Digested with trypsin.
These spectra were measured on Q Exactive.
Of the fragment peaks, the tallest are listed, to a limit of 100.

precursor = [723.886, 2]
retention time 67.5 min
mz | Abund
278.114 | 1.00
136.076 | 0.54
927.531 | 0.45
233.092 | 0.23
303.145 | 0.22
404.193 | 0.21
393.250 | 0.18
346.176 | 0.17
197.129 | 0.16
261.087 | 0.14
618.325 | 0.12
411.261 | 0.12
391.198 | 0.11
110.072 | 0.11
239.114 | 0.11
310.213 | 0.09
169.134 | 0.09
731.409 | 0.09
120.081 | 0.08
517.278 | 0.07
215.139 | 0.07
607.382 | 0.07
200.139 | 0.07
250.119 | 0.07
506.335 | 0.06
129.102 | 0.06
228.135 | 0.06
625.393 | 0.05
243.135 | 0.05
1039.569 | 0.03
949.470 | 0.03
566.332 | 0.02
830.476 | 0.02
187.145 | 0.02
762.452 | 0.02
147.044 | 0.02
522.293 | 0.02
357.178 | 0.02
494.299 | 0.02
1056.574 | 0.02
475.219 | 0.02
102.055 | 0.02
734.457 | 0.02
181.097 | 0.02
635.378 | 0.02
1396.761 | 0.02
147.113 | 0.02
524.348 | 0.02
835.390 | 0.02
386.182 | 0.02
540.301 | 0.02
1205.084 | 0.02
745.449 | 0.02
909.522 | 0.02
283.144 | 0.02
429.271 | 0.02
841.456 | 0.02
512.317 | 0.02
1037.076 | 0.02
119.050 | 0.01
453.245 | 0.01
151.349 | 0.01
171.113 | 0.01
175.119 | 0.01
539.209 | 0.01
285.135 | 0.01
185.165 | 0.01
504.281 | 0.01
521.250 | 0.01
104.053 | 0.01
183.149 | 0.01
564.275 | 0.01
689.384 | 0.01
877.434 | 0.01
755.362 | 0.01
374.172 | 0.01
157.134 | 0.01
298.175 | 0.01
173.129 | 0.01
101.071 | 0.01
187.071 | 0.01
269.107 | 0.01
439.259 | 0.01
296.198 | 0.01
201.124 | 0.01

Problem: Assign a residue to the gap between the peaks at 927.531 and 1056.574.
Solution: Measured gap 129.043 versus residue mass 129.043: a match to glutamate (E).

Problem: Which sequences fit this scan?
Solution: YNIEPVITITHF (0.99)

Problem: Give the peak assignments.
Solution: 102.055 (E immonium); 110.072 (H immonium); 120.081 (F immonium); 136.076 (Y immonium); 169.134 (int. PV-CO); 187.145 (int. IT-CO); 197.129 (int. PV); 200.139 (int. NI-CO); 215.139 (int. IT); 228.135 (int. NI); 239.114 (int. TH); 243.135 (int. IE); 250.119 (a2); 261.087 (b2-NH3); 278.114 (b2); 285.135 (y2-H2O); 303.145 (y2); 310.213 (int. PVI); 357.178 (int. NIE); 374.172 (b3-NH3); 386.182 (y3-H2O); 391.198 (b3); 404.193 (y3); 411.261 (int. PVIT); 429.271 (int. ITIT); 453.245 (int. TITH); 517.278 (y4); 524.348 (int. PVITI); 618.325 (y5); 625.393 (int. PVITIT); 731.409 (y6); 830.476 (y7); 909.522 (y8-H2O); 927.531 (y8); 1056.574 (y9)

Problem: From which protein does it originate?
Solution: 6-phospho-beta-glucosidase (bglA, A0A0B7GVP2, Treponema phagedenis), residues 117 to 128.

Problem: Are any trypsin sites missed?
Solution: None.

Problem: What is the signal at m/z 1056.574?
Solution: m/z 1056.574 is identified as y9, representing the last 9 residues (EPVITITHF), charge 1+.

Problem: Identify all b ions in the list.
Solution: b2 and b3.